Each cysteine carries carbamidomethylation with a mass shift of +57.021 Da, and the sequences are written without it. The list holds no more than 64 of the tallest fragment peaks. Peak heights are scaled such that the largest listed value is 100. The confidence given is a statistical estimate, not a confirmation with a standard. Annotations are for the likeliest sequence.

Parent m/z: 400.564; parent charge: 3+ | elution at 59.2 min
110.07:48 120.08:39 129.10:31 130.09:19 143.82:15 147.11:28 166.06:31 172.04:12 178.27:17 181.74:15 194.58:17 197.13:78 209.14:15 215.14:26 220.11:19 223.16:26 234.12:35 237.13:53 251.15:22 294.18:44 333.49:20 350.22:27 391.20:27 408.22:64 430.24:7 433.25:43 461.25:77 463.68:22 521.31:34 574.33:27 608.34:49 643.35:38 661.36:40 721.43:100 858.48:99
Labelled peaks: y(6) 721.43 | y(7) 858.48 | b(4)-H2O 461.25 | y(3) 408.22 | internal VH 237.13 | y(5) 608.34 | imm H 110.07 | y(2) 294.18 | b(6)-H2O 661.36 | imm F 120.08 | y(4) 521.31 | y(1)-H2O 129.10 | y(1) 147.11 | y(3)-NH3 391.20 | internal LVH 350.22 | a(2) 215.14 | internal HL-CO 223.16 | internal HL 251.15 | y(1)-NH3 130.09 | internal VH-CO 209.14
Peptide call: ELVHLSINFK 99%
Chemical formula: C56H90N14O15 | Monoisotopic mass: 1198.6710 Da | Intensity explained: 69% | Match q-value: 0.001 | Neutral mass: 1198.670 Da

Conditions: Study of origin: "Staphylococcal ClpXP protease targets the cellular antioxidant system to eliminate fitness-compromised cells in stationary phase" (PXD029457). Species of origin: Staphylococcus aureus. Enzyme: trypsin. Acquired on Orbitrap Fusion Lumos.